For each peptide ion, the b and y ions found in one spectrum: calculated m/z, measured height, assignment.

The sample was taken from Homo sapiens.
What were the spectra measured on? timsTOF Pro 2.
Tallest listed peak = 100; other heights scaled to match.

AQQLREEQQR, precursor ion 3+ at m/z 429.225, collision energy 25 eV
423.215	55	y6++
431.236	12	y3
479.757	49	y7++
543.786	100	y8++
560.279	73	y4
607.815	54	y9++
689.321	15	y5

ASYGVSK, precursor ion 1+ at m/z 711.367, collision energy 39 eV
322.140	10	b3
333.213	54	y3
379.161	21	b4
390.235	73	y4
478.230	19	b5
553.298	100	y5

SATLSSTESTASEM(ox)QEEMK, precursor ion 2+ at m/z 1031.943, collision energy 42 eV
260.124	25	b3
278.153	64	y2
373.208	100	b4
407.196	58	y3
460.240	52	b5
536.238	47	y4
547.272	36	b6
648.320	11	b7
664.297	64	y5
777.362	55	b8
811.332	11	y6
864.395	43	b9
940.375	68	y7
1027.407	58	y8
1098.444	59	y9
1199.492	10	y10
1252.554	51	b13
1286.524	39	y11
1415.567	11	y12
1603.646	21	y14
1690.678	26	y15

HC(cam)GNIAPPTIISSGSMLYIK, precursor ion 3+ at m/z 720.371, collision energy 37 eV
260.197	14	y2
298.097	12	b2
327.145	43	b6++
423.260	14	y3
469.161	39	b4
536.344	26	y4
582.245	44	b5
653.282	100	b6
667.385	20	y5
750.335	6	b7
753.915	35	y14++
754.417	30	y6
811.438	6	y7
898.470	28	y8
948.436	7	b9
950.458	40	b18++
985.502	6	y9
1061.520	6	b10
1098.586	22	y10
1211.670	12	y11
1312.718	6	y12
1409.771	13	y13

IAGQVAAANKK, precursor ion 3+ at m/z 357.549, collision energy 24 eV
242.150	72	b3
370.208	16	b4
460.288	100	y4
469.277	15	b5
531.325	60	y5
602.362	19	y6
701.430	16	y7

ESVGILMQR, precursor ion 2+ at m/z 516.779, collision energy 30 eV
303.178	30	y2
373.172	19	b4
434.218	37	y3
547.302	100	y4
660.386	36	y5
717.408	92	y6
816.476	16	y7

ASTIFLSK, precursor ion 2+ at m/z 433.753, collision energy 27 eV
234.145	92	y2
347.229	72	y3
494.297	100	y4
607.381	31	y5
708.429	70	y6
795.461	44	y7